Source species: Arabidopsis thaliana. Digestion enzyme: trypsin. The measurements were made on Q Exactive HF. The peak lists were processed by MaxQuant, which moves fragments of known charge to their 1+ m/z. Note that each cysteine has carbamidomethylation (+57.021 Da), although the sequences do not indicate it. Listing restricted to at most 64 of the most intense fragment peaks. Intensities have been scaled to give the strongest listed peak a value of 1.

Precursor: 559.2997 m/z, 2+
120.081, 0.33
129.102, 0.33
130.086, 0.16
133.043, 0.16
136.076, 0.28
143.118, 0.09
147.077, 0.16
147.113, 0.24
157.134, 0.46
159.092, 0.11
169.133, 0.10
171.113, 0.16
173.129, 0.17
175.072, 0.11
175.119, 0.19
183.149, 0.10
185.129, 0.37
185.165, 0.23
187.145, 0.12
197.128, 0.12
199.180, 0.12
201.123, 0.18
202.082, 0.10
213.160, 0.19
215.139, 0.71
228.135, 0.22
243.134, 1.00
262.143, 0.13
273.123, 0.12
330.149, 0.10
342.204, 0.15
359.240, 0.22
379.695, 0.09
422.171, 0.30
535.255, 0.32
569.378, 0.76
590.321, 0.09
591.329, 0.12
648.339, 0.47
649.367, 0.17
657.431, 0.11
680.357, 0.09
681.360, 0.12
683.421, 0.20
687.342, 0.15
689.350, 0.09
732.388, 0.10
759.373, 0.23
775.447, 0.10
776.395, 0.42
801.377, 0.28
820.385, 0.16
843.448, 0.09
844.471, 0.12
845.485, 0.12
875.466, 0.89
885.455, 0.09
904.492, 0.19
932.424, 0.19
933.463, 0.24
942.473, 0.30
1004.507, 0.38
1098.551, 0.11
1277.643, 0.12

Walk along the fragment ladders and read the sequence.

A neutral mass of 1116.585 Da follows from the precursor at m/z 559.2997 with charge 2+.

y series, read from the C-terminus, starting from water plus a proton (19.018):
y1 147.113: +128.095 = K
y2 262.143: +115.030 = D
y3 422.171: +160.028 = C(+57.02)
y4 535.255: +113.084 = L/I
y5 648.339: +113.084 = L/I
y6 776.395: +128.056 = Q
y7 875.466: +99.071 = V
y8 1004.507: +129.041 = E
MH+ exceeds the last y ion by 113.09, corresponding to L/I

Beginning at a proton (1.007), read the b ions from the N-terminus:
b2 243.134: +242.127 = perhaps E + L/I, or K + N (order unknown)
b3 342.204: +99.070 = V

The matched peptide is LEVQLLCDK, calculated mass 1116.585 Da. These steps cannot tell L from I.

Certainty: 0.99
Peak labels:
y1-H2O	129.102
y1-NH3	130.086
immonium C(cam)	133.043
y1	147.113
a2	215.139
b2	243.134
y2	262.143
b3	342.204
y6-H2O^2	379.695
y3	422.171
y4	535.255
y5	648.339
y6-NH3	759.373
y6	776.395
y7	875.466
y8	1004.507